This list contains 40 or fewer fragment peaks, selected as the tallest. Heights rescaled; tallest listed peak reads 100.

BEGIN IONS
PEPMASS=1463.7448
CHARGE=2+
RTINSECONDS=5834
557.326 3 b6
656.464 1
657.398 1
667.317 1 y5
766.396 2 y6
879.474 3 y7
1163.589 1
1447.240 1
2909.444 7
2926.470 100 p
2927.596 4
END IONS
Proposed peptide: SSVLAVVNMFNPTGASSANSLIVDEYLK
Confidence in the match: weak
Measured neutral mass: 2925.475 Da

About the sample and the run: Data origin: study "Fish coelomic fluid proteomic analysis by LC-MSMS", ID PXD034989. Cleaved with trypsin. Measurements were performed with timsTOF Pro as the instrument.